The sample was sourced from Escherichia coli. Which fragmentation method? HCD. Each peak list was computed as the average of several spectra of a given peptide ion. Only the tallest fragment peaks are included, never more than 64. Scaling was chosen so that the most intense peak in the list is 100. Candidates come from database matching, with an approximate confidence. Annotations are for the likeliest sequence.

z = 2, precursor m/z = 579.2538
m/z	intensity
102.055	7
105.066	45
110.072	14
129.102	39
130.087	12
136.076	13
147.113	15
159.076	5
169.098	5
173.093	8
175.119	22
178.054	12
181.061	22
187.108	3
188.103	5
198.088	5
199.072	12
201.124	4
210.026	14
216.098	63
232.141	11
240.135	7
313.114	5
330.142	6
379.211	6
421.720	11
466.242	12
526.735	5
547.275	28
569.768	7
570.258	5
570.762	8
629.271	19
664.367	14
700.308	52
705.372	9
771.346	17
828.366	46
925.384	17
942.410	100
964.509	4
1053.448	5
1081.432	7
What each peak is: {"y1 +R": 175.119, "y2 +G": 232.141, "y3 +F": 379.211, "y4 +S": 466.242, "y5 +M(diox)": 629.271, "y6 +A": 700.308, "y7 +A": 771.346, "y8 +G": 828.366, "y9 +N": 942.410, "b2 +SQ": 216.098, "b3 +N": 330.142, "y9-NH3": 925.384, "y10-NH3": 1053.448, "y10-H2O 2+": 526.735, "b2-H2O": 198.088, "b2-NH3": 199.072, "b3-NH3": 313.114, "a2": 188.103}
Proposed sequence: SQNGAAM(diox)SFGR
Posterior probability: 99%
Competing matches: none in contention
Modifications: dioxidation on M7 | Chemical formula: C45H72N16O18S | Matched intensity: 56% | Bond coverage: 9 of 10 | Protein match: Formate acetyltransferase 1 (pflB, P09373) | Species: Escherichia coli | Order taken from the database: S1-Q2